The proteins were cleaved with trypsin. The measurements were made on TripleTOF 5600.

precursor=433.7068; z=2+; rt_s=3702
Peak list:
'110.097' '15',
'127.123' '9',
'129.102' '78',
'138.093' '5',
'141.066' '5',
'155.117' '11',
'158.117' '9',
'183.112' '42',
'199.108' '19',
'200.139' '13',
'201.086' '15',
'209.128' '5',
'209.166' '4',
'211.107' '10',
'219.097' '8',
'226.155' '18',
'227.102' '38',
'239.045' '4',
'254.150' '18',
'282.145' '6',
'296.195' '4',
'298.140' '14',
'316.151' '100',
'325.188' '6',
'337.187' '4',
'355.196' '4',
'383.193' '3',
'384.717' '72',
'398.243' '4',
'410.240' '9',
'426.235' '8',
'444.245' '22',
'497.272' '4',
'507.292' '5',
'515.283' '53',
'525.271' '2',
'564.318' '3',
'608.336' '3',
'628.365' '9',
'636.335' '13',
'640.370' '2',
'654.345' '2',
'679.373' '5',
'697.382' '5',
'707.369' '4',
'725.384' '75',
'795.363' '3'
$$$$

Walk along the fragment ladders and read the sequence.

For the precursor at m/z 433.7068 in charge state 2+, the neutral mass is 865.399 Da.

Starting from water plus a proton (19.018), the y series reads from the C-terminus:
y2 219.097: +200.079 = a gap that may be A + E (this step gives no order)
y3 316.151: +97.054 = P
y4 444.245: +128.094 = K
y5 515.283: +71.038 = A
y6 628.365: +113.082 = L/I
y7 795.363: +166.998 = S(+79.97)
Gap between the last y ion and the whole peptide (MH+): 71.04 = A

Putting the steps together: AS[Phospho]LAKP{200.079}. This is not a full sequence. I and L are not distinguished.

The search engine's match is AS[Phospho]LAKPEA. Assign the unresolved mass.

The gap of 200.079 is EA, calculated 200.080.
Total: 865.395 Da calculated, 865.399 Da from the precursor.

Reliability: very strong, 99%
Matched peaks: b2-H3PO4 = 141.066, int. PE-CO = 199.108, int. AK = 200.139, y2-H2O = 201.086, y2 = 219.097, int. KP = 226.155, int. PE = 227.102, b2 = 239.045, b3-H3PO4 = 254.150, y3-H2O = 298.140, y3 = 316.151, b4-H3PO4 = 325.188, int. KPE-H2O = 337.187, int. KPE = 355.196, p-H3PO4^2+ = 384.717, y4-H2O = 426.235, y4 = 444.245, y5-H2O = 497.272, y5 = 515.283, y6 = 628.365, b7-H3PO4 = 679.373, y7-H3PO4 = 697.382, y7 = 795.363